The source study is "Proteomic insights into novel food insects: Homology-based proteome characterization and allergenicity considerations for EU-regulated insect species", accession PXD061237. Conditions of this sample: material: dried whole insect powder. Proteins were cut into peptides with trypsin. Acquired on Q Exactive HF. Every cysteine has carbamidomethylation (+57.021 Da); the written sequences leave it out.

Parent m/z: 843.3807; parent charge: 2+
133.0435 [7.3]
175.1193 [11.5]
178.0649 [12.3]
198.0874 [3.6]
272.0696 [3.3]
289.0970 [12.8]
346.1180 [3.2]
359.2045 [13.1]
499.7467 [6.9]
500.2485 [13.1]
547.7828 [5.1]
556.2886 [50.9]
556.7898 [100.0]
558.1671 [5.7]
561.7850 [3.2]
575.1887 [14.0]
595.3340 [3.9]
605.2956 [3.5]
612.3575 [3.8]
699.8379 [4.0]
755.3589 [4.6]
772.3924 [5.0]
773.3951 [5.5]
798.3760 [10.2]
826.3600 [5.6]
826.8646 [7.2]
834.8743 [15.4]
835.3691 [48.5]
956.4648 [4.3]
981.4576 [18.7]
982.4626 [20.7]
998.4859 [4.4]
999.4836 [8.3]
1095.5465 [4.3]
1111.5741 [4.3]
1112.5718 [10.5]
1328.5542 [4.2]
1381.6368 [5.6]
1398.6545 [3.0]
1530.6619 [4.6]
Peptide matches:
* CQGNDLPECPRPSR - confident
Mods: only the fixed ones
Molecular formula: C66H108N24O24S2
Precursor error: +3.5 ppm
Share of listed intensity explained: 44%
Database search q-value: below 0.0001
From protein: Greglin (A0A1B1MRN4)
Location: 124-137
Precursor neutral mass: 1684.747 Da
Order not shown by the fragments: C1-Q2, N4-D5, P7-E8, P10-R11, P12-S13
Interpreted peaks:
mz,ion
133.0435,a1
175.1193,y1
272.0696,b2-NH3
289.0970,b2
346.1180,b3
359.2045,y3
499.7467,y8++
556.2886,y9++
558.1671,b5-NH3
575.1887,b5
595.3340,y5-NH3
612.3575,y5
755.3589,y6-NH3
772.3924,y6
834.8743,parent-NH3++
981.4576,y8-NH3
982.4626,y8-NH3 isotope
998.4859,y8
1111.5741,y9